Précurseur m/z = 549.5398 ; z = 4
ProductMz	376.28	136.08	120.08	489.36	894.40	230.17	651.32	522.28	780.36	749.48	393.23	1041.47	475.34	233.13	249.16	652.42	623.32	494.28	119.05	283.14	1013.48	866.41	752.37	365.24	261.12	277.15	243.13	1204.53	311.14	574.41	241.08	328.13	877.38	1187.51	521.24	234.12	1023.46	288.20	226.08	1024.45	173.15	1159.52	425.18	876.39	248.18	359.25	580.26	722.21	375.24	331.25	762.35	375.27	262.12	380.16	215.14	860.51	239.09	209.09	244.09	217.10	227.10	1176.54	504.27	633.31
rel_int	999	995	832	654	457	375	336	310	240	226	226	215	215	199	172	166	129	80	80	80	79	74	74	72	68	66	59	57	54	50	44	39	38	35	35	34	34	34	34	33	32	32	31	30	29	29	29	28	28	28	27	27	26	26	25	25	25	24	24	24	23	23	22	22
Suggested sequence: [+229.1629]-YEEENFYLEPYLK[+229.1629] [99%]
Modifications: a TMT 6/10/11-plex tag on the N-terminus and a TMT 6/10/11-plex tag on K13 | Mass error: +2.8 ppm | Share of listed intensity explained: 91% | Bond coverage: 11 of 12 | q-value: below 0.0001 | Protein: Cytochrome b-c1 complex subunit 7 (UQCRB, P14927) | Residues: 84-96 | Neutral mass: 2194.130 Da
Labelled peaks: {"y(1)+": 376.28, "immonium Y": 136.08, "immonium F": 120.08, "y(2)+": 489.36, "b(5)+": 894.40, "cleaved tag": 230.17, "b(3)+": 651.32, "b(2)+": 522.28, "b(4)+": 780.36, "y(4)+": 749.48, "b(1)+": 393.23, "b(6)+": 1041.47, "internal-PY-CO": 233.13, "internal-YL-CO": 249.16, "y(3)+": 652.42, "a(3)+": 623.32, "a(2)+": 494.28, "internal-FY-CO": 283.14, "a(6)+": 1013.48, "a(5)+": 866.41, "a(4)+": 752.37, "a(1)+": 365.24, "internal-PY": 261.12, "internal-YL": 277.15, "internal-LE": 243.13, "b(7)+": 1204.53, "internal-FY": 311.14, "b(5)-NH3+": 877.38, "b(7)-NH3+": 1187.51, "internal-NF-CO": 234.12, "b(6)-H2O+": 1023.46, "internal-EN-H2O": 226.08, "b(6)-NH3+": 1024.45, "internal-NFY": 425.18, "b(5)-H2O+": 876.39, "y(1)-NH3+": 359.25, "y(4)++": 375.24, "b(4)-H2O+": 762.35, "internal-NF": 262.12, "internal-LE-CO": 215.14, "y(5)-H2O+": 860.51, "internal-EP-H2O": 209.09, "internal-EN": 244.09, "internal-EP": 227.10, "a(7)+": 1176.54, "b(2)-H2O+": 504.27, "b(3)-H2O+": 633.31}

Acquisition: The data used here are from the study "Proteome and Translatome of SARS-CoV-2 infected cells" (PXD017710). Source organism: Homo sapiens. Cleavage enzyme: trypsin. The mass spectrometer used was Q Exactive HF, with HCD as the fragmentation method.